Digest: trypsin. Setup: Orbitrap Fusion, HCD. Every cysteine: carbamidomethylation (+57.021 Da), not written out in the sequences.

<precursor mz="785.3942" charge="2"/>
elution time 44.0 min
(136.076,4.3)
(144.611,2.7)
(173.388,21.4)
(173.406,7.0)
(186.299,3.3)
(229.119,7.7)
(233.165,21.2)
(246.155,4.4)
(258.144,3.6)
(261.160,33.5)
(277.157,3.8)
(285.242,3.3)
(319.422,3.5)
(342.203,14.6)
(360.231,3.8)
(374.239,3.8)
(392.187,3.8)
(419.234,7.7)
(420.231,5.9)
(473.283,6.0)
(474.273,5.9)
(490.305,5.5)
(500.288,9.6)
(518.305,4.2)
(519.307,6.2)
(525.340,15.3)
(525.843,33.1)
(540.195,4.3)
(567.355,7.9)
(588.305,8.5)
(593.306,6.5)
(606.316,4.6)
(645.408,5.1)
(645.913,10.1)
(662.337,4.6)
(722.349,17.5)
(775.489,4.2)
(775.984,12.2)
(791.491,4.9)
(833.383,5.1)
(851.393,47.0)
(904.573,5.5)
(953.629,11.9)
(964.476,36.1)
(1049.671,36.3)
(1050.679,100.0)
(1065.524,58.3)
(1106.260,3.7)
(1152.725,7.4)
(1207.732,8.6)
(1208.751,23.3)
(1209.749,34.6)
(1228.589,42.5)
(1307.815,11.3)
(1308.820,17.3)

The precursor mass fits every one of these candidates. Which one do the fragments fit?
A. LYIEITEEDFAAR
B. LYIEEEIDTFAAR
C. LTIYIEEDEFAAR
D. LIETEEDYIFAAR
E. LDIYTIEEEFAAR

Answer: E

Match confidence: very high
What each peak is: 1065.524 y9, 851.393 y7, 1228.589 y10, 964.476 y8, 722.349 y6, 342.203 b3, 588.305 b5-H2O, 229.119 b2, 593.306 y5, 833.383 y7-H2O, 606.316 b5, 662.337 y11-H2O++, 246.155 y2, 136.076 imm Y